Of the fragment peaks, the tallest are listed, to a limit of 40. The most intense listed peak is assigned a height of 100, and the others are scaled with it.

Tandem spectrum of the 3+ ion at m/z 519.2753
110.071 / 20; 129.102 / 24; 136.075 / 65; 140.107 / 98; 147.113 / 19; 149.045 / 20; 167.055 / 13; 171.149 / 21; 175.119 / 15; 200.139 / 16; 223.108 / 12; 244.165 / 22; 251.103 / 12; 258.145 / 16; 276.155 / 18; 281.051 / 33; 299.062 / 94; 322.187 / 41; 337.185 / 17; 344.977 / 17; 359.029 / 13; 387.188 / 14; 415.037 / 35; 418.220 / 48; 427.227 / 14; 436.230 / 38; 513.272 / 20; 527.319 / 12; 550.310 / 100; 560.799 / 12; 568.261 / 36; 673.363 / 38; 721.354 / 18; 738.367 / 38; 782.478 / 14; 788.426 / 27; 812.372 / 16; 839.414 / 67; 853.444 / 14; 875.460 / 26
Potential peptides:
* HK[+56.0262]NPK[+56.0262]TGIYEEK, good
Modified residues: propionylation on K2 and propionylation on K5 | Bonds covered: 7 of 11 | Protein: Calnexin (CANX, P27824) | Residues the ladder does not order: H1-K2, P4-K5, G7-I8, Y9-E10
Explained peaks:
  147.113 y1
  276.155 y2
  568.261 y4
  738.367 y6
  839.414 y7
  560.799 y9(2+)
  322.187 b2
  436.230 b3
  129.102 y1-H2O
  258.145 y2-H2O
  387.188 y3-H2O
  418.220 b3-H2O
  513.272 parent-H2O(3+)
  110.071 H immonium
  136.075 Y immonium

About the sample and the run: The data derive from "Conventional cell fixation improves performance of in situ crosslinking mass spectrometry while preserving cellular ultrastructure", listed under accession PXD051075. Species in the dataset: Escherichia coli and Homo sapiens. Experimental condition: strain: A549; material: cells; treatment: 4% formaldehyde fixation; dose: 1 mM labeling reagent; time: 30 min labeling; medium: Ham's F-12K with 10% FBS. Proteins were proteolysed with trypsin. Mass spectrometer Orbitrap Eclipse, fragmentation HCD.